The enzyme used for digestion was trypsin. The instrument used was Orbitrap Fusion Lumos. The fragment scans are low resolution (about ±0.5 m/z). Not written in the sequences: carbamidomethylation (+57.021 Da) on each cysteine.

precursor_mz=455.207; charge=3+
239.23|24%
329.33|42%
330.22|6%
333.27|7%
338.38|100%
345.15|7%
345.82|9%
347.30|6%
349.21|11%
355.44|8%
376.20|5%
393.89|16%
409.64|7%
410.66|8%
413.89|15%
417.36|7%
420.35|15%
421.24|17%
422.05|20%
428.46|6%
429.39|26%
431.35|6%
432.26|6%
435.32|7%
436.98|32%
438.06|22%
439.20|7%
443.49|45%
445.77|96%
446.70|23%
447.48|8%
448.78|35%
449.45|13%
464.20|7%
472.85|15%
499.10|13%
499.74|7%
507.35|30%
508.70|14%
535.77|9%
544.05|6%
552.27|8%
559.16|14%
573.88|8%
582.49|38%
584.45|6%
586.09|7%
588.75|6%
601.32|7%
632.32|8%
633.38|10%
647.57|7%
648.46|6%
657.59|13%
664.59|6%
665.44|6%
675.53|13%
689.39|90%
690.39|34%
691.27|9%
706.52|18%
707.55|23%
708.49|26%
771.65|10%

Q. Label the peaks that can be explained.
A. 349.21 -> y3; 420.35 -> y4; 507.35 -> y5; 675.53 -> y7; 338.38 -> y7^2; 431.35 -> y9^2; 689.39 -> b6; 345.15 -> b6^2; 429.39 -> b8^2; 472.85 -> b9^2; 508.70 -> b10^2; 393.89 -> b7^2 or y8-H2O^2; 449.45 -> precursor-H2O^3; 690.39 -> b6 isotope

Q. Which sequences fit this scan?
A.
1. HMFSGEPASASSR 95%